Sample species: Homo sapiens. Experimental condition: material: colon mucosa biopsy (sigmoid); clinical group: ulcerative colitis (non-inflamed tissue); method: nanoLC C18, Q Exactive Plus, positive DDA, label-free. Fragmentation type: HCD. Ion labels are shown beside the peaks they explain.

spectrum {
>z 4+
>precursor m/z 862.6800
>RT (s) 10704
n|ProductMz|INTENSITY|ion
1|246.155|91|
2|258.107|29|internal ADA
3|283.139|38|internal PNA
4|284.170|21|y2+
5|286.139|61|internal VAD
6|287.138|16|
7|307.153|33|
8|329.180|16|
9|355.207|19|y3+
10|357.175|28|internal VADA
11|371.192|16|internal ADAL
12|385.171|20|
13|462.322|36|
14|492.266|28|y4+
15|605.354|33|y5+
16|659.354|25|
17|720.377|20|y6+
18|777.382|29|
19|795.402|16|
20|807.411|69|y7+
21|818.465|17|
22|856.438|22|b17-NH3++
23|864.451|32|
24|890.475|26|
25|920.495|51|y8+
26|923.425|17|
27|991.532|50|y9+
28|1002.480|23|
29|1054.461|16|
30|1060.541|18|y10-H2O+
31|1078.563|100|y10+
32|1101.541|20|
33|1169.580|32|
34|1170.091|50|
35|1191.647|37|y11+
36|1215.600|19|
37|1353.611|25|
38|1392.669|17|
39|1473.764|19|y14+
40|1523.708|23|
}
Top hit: HGKKVADALTN[Deamidated]AVAHVDDMPNALSALSDLHAHK (prob. 0.40); HGKKVADALTNAVAHVDDMPNALSALSDLHAHK via the M+1 peak (prob. 0.40); HGKKVADALTNAVAHVDDMPN[Deamidated]ALSALSDLHAHK (prob. 0.05)
From protein: Hemoglobin subunit alpha (HBA1, P69905)
Position in protein: 59-91
Organism: Homo sapiens